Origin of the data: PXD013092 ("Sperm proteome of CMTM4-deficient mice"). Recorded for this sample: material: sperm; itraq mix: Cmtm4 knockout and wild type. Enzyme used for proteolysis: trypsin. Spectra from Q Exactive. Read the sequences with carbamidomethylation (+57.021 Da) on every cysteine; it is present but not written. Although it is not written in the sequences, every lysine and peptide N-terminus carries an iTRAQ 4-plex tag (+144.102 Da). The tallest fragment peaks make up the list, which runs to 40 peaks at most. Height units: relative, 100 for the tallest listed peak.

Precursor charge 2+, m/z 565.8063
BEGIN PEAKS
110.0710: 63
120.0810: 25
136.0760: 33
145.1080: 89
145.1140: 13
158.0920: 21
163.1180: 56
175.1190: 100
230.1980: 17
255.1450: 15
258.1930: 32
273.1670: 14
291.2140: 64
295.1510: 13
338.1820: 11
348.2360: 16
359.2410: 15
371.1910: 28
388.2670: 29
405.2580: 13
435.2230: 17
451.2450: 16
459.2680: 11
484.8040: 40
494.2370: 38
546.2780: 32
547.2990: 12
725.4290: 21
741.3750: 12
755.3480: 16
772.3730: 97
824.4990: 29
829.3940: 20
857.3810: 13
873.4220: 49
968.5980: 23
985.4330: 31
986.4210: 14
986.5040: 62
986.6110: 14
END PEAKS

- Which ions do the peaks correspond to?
  110.0710 (Imm-H), 120.0810 (Imm-F), 145.1080 (whole tag), 158.0920 (y1-NH3), 175.1190 (y1), 230.1980 (a1), 258.1930 (b1), 295.1510 (y2-NH3), 359.2410 (b2), 546.2780 (y4), 755.3480 (y6-NH3), 772.3730 (y6), 873.4220 (y7)

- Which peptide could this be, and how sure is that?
  1) LTPEFSHR: 0.95

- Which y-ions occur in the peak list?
  y1, y4, y6 and y7.